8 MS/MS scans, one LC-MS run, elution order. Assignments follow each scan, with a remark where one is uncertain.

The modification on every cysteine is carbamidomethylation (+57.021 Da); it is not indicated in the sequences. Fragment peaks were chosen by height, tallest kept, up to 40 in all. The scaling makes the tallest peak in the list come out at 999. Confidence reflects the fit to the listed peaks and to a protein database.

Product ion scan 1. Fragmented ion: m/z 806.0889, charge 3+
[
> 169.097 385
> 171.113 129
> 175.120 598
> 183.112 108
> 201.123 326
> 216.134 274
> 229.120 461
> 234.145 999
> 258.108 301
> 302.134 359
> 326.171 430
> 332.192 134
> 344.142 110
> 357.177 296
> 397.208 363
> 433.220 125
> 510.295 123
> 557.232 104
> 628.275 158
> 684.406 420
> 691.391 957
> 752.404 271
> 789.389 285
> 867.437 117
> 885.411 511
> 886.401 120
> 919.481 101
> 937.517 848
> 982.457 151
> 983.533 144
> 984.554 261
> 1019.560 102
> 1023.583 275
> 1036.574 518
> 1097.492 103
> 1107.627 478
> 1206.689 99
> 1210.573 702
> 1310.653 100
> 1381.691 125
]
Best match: IDDN[Deamidated]GNRVPLDVAVGDRVLYSK (confidence 0.70); else IDDNGN[Deamidated]RVPLDVAVGDRVLYSK (confidence 0.15); else IDDNGN[Deamidated]RVPIDVAVGDRVLYSK (confidence 0.10)
Labelled peaks under the best match:
234.145  y2+
397.208  y3+
510.295  y4+
937.517  y8+
1036.574  y9+
1107.627  y10+
1206.689  y11+
229.120  b2+
344.142  b3+
885.411  b8+
982.457  b9+
1210.573  b11+
216.134  y2-H2O+
1019.560  y9-NH3+
201.123  a2+
171.113  internal VA
326.171  internal PLD

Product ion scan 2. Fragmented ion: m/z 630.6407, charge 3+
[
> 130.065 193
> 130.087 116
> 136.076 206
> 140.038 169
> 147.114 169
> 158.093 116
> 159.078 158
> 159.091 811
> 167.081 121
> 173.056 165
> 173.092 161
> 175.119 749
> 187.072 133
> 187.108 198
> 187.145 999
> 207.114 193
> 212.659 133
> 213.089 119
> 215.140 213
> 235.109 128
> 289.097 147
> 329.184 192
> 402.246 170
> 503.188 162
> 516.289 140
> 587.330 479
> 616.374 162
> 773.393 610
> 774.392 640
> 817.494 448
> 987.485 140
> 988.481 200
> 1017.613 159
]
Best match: TINWCQVDVGEANGGIR selected as M+1 (confidence 0.99)
Labelled peaks:
175.119  y1+
402.246  y4+
516.289  y5+
587.330  y6+
773.393  y8+
987.485  y10+
215.140  b2+
329.184  b3+
158.093  y1-NH3+
187.145  a2+
159.078  internal GE-CO
187.072  internal GE
289.097  internal CQ
159.091  imm(W)
774.392  y8+ isotope
988.481  y10+ isotope

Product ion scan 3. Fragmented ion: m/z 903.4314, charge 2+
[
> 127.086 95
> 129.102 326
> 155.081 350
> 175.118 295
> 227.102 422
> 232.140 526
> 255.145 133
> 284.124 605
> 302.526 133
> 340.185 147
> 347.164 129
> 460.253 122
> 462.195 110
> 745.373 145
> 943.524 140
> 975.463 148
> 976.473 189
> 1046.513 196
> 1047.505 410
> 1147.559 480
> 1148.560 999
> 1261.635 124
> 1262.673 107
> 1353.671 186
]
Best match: HDYVAARSM[Oxidation]IDALDGR (confidence 0.75)
Labelled peaks:
175.118  y1+
232.140  y2+
347.164  y3+
460.253  y4+
975.463  y9-H2O+

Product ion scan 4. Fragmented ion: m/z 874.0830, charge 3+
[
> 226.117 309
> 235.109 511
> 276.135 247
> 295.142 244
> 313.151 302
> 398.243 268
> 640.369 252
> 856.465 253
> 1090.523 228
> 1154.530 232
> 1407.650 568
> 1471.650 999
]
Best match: PAGSLTLFSFQPGYSDSM[Oxidation]KEAGWK (confidence 0.55)
Labelled peaks:
1154.530  y10+
1471.650  y13+
226.117  b3+
313.151  b4+
640.369  b7+
1090.523  y10-CH4SO+
1407.650  y13-CH4SO+
295.142  b4-H2O+
856.465  b9-H2O+
235.109  internal FS
276.135  internal FQ

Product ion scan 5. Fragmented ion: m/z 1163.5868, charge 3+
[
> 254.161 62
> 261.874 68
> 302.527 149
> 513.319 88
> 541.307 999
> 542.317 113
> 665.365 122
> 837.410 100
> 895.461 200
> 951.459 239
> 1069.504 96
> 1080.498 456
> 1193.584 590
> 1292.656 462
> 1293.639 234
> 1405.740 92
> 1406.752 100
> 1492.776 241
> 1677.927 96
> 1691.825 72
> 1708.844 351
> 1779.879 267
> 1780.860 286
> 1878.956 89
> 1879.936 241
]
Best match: RPSTVPGAEGKDEWVVASESLVLENGDYEVVR selected as M+1 (confidence 0.90)
Labelled peaks:
665.365  y5+
837.410  y7+
951.459  y8+
1080.498  y9+
1193.584  y10+
1292.656  y11+
1405.740  y12+
1492.776  y13+
1878.956  y17+
254.161  b2+
541.307  b5+
895.461  b9+
1708.844  b16+
1779.879  b17+
1691.825  b16-NH3+
513.319  a5+
1406.752  y12+ isotope

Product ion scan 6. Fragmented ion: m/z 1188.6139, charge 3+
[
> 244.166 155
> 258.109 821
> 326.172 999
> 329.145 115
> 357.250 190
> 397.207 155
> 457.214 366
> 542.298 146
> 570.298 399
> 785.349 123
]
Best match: DAAAPLDMLPAASPSLTTGGTAGAPEADRLAVTDLPK selected as M+2 (confidence 0.60)
Labelled peaks:
244.166  y2+
357.250  y3+
258.109  b3+
329.145  b4+
785.349  b8+
326.172  internal PLD
397.207  internal APLD
457.214  internal PLDM
570.298  internal PLDML

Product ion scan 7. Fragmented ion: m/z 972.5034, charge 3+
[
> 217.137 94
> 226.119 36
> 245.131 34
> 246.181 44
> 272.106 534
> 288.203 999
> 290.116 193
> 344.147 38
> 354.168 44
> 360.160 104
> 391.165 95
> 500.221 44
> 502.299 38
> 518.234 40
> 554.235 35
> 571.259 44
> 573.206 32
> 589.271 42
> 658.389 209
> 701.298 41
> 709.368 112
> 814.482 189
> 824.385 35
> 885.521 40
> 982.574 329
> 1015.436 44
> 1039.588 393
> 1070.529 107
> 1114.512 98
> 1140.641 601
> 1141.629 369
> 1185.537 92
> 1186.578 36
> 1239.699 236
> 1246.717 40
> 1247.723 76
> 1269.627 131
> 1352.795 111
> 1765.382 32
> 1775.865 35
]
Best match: GTMLDASTVFYMDKLVTGPAGVGVVDIR selected as M+3 (confidence 0.80); else GTMLDASSVFYM[Oxidation]DKLVTGPAGVGVVDIR selected as M+1 (confidence 0.10)
Labelled peaks under the best match:
288.203  y2+
502.299  y4+
658.389  y6+
814.482  y8+
885.521  y9+
982.574  y10+
1039.588  y11+
1140.641  y12+
1239.699  y13+
1352.795  y14+
290.116  b3+
518.234  b5+
589.271  b6+
272.106  b3-H2O+
500.221  b5-H2O+
571.259  b6-H2O+
217.137  internal ML-CO
226.119  internal GPA
245.131  internal ML
360.160  internal MLD

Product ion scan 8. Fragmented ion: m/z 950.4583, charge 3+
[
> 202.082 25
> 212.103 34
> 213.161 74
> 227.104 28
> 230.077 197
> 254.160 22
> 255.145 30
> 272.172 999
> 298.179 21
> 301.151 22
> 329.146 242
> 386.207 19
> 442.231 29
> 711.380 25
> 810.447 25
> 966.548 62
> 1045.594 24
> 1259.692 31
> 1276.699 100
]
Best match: LVVLDDGYPDPEPARWFGEM[Oxidation]RDPR selected as M+3 (confidence 0.55)
Labelled peaks:
272.172  y2+
213.161  b2+
254.160  y2-H2O+
255.145  y2-NH3+
227.104  internal PE

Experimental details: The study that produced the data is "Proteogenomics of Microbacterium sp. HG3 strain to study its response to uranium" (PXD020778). Organism(s): Microbacterium sp. Conditions of this sample: strain: HG3. Protein digestion was performed with trypsin. Instrument = Q Exactive HF.